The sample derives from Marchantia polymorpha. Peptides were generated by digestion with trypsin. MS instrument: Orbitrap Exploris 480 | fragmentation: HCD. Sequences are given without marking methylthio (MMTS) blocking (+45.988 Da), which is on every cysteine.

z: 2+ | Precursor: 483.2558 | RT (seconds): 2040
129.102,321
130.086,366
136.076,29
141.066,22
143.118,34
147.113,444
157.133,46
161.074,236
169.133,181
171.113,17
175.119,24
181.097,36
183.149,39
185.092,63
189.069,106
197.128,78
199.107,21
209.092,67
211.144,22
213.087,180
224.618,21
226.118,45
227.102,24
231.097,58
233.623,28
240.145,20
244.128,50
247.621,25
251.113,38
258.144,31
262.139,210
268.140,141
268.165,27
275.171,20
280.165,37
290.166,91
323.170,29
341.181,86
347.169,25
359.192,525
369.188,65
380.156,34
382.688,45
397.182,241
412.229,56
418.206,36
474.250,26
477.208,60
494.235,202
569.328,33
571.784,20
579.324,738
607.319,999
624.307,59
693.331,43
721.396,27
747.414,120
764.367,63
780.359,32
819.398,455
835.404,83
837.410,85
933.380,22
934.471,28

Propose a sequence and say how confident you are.
(pyro)-QREPLPDK
Assignment confidence: 0.99

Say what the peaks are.
y1 (147.113), y2 (262.139), y3 (359.192), y5 (569.328), b2 (268.140), b3 (397.182), b4 (494.235), b4^2 (247.621), b5 (607.319), b7 (819.398), y1-H2O (129.102), y1-NH3 (130.086), y2-H2O (244.128), y3-H2O (341.181), b2-NH3 (251.113), b3-NH3 (380.156), b4-NH3 (477.208), a2 (240.145), a3 (369.188), a5 (579.324), p-H2O^2 (474.250), internal PL-CO (183.149), internal PD-CO (185.092), internal EP-CO (199.107), internal EP-H2O (209.092), internal PL (211.144), internal PD (213.087), internal EP (227.102)

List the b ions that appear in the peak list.
b2, b3, b4, b5 and b7.

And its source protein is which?
Protein MOR1 (AXG93_4273s1120, A0A176VEP1), residues 2165 to 2172 (shared; other genes: 1).

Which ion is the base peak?
m/z: 607.319 | Ion: b5 | Description: the first 5 residues (QREPL), charge 1+